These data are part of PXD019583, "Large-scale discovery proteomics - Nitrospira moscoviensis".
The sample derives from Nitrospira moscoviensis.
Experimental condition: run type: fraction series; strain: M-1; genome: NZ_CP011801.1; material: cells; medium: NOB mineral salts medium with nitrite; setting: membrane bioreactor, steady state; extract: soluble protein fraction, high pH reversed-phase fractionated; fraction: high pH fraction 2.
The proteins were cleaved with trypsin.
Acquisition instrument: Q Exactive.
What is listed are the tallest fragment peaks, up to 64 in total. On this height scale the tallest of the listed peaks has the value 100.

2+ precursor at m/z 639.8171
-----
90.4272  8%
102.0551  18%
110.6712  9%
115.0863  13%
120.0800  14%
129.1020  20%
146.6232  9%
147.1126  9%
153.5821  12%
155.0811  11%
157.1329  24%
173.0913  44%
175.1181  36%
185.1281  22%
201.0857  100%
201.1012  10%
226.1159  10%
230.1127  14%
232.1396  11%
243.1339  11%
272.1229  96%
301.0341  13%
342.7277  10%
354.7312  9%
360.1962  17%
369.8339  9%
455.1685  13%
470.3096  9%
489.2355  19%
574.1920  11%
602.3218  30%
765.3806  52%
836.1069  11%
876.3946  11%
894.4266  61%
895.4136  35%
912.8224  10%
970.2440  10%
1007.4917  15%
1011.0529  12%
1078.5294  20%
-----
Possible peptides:
1. AEALEYIEQGR - almost certain
Mods: none
Chemical formula: C55H87N15O20
Calculated mass: 1277.6252 Da
Share of listed intensity explained: 62%
Bonds covered: 9 of 10
Source protein: histidine kinase (NITMOv2_3234, A0A0K2GFK1)
Neutral mass: 1277.620 Da
Fragment ions:
-----
90.4272  8% ?
102.0551  18% imm(E)
110.6712  9% ?
115.0863  13% ?
120.0800  14% ?
129.1020  20% ?
146.6232  9% ?
147.1126  9% ?
153.5821  12% ?
155.0811  11% ?
157.1329  24% AL-CO internal
173.0913  44% a2
175.1181  36% y1
185.1281  22% AL internal
201.0857  100% b2
201.1012  10% ?
226.1159  10% ?
230.1127  14% ?
232.1396  11% y2
243.1339  11% LE internal
272.1229  96% b3
301.0341  13% ?
342.7277  10% ?
354.7312  9% ?
360.1962  17% y3
369.8339  9% ?
455.1685  13% ?
470.3096  9% ?
489.2355  19% y4
574.1920  11% ?
602.3218  30% y5
765.3806  52% y6
836.1069  11% ?
876.3946  11% ?
894.4266  61% y7
895.4136  35% ?
912.8224  10% ?
970.2440  10% ?
1007.4917  15% ?
1011.0529  12% ?
1078.5294  20% ?
-----